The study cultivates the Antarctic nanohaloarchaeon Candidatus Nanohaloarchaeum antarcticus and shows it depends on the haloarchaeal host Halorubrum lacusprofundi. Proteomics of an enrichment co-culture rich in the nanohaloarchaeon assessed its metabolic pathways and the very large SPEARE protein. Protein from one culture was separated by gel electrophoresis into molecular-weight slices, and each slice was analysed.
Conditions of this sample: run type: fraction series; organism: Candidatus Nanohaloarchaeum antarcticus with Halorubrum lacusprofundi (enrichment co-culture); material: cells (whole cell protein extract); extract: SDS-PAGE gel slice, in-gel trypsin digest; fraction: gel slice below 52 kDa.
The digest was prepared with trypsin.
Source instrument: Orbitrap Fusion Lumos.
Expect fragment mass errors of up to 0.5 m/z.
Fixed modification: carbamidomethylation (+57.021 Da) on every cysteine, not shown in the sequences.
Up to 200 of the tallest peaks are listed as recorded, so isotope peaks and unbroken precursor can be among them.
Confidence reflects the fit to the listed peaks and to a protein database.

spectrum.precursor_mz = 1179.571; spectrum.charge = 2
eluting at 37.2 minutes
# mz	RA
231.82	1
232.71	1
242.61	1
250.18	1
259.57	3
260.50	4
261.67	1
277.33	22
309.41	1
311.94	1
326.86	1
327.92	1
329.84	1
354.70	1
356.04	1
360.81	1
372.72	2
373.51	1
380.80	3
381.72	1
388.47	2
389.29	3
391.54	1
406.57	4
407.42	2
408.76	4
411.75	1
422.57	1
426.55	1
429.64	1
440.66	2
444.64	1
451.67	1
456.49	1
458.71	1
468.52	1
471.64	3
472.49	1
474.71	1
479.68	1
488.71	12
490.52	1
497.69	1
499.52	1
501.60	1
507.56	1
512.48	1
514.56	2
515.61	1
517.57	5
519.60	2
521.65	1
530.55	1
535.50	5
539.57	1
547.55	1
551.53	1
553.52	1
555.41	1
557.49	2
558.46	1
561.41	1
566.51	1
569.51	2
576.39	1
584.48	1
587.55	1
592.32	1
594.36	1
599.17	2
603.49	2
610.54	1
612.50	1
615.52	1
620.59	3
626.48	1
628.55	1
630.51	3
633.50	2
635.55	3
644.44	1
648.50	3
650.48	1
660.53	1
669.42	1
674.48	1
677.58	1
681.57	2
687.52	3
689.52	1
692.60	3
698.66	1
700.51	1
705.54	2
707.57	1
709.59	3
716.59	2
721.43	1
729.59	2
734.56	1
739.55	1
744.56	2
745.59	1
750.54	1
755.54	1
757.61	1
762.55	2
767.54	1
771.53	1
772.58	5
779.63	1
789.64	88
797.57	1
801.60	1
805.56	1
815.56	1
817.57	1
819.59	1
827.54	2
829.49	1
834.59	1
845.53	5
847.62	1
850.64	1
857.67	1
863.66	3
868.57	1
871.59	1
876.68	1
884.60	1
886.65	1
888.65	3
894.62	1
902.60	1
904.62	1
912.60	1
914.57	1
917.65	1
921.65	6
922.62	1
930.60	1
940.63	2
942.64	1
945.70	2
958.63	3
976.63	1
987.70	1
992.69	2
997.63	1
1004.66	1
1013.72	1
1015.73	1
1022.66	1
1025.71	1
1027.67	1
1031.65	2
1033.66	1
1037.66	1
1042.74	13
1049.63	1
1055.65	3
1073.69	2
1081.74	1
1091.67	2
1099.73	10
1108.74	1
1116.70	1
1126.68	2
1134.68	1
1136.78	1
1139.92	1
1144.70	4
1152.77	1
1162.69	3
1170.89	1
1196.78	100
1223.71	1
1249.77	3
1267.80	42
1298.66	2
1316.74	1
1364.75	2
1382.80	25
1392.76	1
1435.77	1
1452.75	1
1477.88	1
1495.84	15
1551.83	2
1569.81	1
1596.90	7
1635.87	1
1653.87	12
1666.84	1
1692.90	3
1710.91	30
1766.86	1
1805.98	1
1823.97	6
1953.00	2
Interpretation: EFEELGGTLDAPGPGVPGFPDTR
ID confidence: 99%
Modifications: none
Calculated monoisotopic mass: 2357.1176 Da
Explained intensity: 68%
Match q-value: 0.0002
Order not shown by the fragments: E1-F2, P20-R23
Annotated peaks: b2 at 277.33, b3-NH3 at 389.29, b3 at 406.57, y4 at 488.71, b4 at 535.50, a5 at 620.59, b5-H2O at 630.51, y5 at 635.55, b5 at 648.50, b6-H2O at 687.52, y6 at 692.60, b6 at 705.54, y7-NH3 at 772.58, y7 at 789.64, y17++ at 827.54, b8-H2O at 845.53, b8 at 863.66, y8 at 888.65, y9 at 945.70, b9-H2O at 958.63, y10 at 1042.74, b10-H2O at 1073.69, b10 at 1091.67, y11 at 1099.73, b11-H2O at 1144.70, b11 at 1162.69, y12 at 1196.78, y13-H2O at 1249.77, y13 at 1267.80, b13-H2O at 1298.66, y14 at 1382.80, y15 at 1495.84, y16 at 1596.90, y17 at 1653.87, y18-H2O at 1692.90, y18 at 1710.91, y19 at 1823.97